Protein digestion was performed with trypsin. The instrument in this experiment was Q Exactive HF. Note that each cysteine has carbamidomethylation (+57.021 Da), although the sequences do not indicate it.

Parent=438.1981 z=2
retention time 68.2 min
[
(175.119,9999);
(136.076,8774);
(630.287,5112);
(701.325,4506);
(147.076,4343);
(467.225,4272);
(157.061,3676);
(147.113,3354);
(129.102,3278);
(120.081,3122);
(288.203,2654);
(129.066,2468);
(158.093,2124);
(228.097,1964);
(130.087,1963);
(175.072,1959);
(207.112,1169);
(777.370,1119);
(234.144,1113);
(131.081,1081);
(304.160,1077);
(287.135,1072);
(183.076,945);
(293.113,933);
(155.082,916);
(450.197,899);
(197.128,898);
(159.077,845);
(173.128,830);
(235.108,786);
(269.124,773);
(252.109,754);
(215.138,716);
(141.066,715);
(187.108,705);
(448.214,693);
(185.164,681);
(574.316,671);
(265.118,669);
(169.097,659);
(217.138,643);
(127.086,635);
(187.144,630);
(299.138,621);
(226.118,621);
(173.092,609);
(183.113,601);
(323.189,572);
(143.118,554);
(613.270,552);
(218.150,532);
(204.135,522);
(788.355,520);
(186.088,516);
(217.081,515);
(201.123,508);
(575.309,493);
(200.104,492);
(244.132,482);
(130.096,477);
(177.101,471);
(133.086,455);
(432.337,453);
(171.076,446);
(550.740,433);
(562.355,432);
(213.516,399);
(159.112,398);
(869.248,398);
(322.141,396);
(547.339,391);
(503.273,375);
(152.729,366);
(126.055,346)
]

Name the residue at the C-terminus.
The residue is arginine (R).

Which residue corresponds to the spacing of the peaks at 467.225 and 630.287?
Measured gap 163.062 versus residue mass 163.063: a match to tyrosine (Y).

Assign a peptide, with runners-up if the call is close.
SSAYYER, 99%

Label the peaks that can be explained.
{"175.119": "y1", "304.160": "y2", "467.225": "y3", "630.287": "y4", "701.325": "y5", "788.355": "y6", "175.072": "b2", "158.093": "y1-NH3", "287.135": "y2-NH3", "450.197": "y3-NH3", "157.061": "b2-H2O", "228.097": "b3-H2O", "147.076": "a2", "131.081": "internal SA-CO", "141.066": "internal SA-H2O", "159.077": "internal SA", "207.112": "internal AY-CO", "235.108": "internal AY", "265.118": "internal YE-CO", "293.113": "internal YE", "322.141": "internal SAY", "136.076": "Imm-Y"}

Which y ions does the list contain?
y1, y2, y3, y4, y5 and y6.

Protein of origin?
60S ribosomal protein L16 (CRP46, A0A9P8NCC0), residues 166 to 172.